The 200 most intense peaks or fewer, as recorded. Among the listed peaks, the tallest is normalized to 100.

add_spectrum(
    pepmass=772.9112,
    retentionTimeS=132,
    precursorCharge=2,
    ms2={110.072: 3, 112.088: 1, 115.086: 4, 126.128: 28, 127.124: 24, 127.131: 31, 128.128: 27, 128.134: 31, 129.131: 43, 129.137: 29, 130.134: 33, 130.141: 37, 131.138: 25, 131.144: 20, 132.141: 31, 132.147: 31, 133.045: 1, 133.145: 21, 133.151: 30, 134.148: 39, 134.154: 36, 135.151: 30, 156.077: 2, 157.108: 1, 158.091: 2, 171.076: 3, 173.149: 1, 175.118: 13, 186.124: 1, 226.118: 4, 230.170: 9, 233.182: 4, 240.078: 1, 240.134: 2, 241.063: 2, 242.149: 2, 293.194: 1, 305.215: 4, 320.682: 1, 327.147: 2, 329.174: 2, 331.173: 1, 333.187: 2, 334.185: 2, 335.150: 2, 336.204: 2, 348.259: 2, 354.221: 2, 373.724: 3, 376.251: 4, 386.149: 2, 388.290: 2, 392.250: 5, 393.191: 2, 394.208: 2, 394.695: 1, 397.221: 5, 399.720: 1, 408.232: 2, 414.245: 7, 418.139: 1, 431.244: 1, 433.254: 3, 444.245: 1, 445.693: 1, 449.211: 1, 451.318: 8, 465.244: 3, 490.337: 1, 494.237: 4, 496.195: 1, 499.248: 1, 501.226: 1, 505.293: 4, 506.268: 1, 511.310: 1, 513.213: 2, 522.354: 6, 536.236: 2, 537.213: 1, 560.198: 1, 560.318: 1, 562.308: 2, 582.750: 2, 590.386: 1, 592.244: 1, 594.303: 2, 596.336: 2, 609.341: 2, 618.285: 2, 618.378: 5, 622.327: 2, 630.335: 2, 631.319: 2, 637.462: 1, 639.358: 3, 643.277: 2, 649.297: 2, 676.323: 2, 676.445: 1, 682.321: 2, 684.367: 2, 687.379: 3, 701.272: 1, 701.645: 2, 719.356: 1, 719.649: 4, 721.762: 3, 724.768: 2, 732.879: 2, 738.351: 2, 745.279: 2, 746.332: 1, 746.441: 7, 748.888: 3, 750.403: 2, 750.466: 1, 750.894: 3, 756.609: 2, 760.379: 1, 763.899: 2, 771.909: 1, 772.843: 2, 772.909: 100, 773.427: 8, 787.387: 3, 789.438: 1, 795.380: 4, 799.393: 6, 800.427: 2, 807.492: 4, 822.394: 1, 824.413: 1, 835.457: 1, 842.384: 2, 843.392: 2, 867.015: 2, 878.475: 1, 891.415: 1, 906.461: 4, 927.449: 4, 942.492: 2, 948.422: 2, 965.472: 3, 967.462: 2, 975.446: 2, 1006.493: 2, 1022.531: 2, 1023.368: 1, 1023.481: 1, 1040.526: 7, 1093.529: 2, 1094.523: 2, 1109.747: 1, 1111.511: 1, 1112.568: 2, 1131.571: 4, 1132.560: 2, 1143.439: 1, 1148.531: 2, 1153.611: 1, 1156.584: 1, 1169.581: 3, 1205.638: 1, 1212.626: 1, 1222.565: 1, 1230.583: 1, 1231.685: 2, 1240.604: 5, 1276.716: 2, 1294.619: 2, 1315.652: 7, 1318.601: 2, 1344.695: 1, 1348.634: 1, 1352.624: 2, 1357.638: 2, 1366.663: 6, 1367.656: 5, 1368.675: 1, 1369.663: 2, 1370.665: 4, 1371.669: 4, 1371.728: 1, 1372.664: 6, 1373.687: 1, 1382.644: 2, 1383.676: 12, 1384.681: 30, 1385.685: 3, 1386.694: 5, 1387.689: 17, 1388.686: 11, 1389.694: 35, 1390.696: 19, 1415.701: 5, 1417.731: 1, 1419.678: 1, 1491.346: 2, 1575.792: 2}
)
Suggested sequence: [TMTpro]-AELQC[Carbamidomethyl]PQPAAR (prob. 0.99)
Mods: a TMTpro tag on the N-terminus and carbamidomethylation on C5; Elemental formula: C59[13C]7H110N18[15N]2O20S; Cleavages seen: 7 of 10; Protein match: Complement C3 (C3, P01024); Residues: 658-668; Organism: Homo sapiens; Neutral mass: 1543.808 Da; Order taken from the database: P6-Q7, P8-A10
Peak annotations: 112.088 R-17 immonium | 126.128 reporter ion | 127.124 reporter ion | 127.131 reporter ion | 128.128 reporter ion | 128.134 reporter ion | 129.131 reporter ion | 129.137 reporter ion | 130.134 reporter ion | 130.141 reporter ion | 131.138 reporter ion | 131.144 reporter ion | 132.141 reporter ion | 132.147 reporter ion | 133.145 reporter ion | 133.151 reporter ion | 134.148 reporter ion | 134.154 reporter ion | 135.151 reporter ion | 157.108 y1-18 | 158.091 y1-17 | 175.118 y1 | 240.134 internal PAA | 305.215 whole tag | 348.259 a1 | 376.251 b1 | 386.149 internal QC[Carbamidomethyl]P | 394.208 internal PQPA | 397.221 y4-17 | 414.245 y4 | 465.244 internal PQPAA | 505.293 b2 | 590.386 a3 | 618.378 b3 | 622.327 y6-17 | 639.358 y6 | 746.441 b4 | 763.899 precursor-18^2 | 772.909 precursor^2 | 799.393 y7 | 878.475 a5 | 906.461 b5 | 927.449 y8 | 1040.526 y9 | 1131.571 b7 | 1169.581 y10

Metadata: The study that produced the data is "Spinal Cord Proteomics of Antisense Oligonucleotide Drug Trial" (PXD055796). Source species: Homo sapiens. Conditions of this sample: run type: fraction series; material: spinal cord tissue; extract: high-pH reversed-phase peptide fraction; fraction: 58. The peptides come from proteins digested with trypsin. Mass spectrometer: Orbitrap Astral. Fragmentation method: HCD.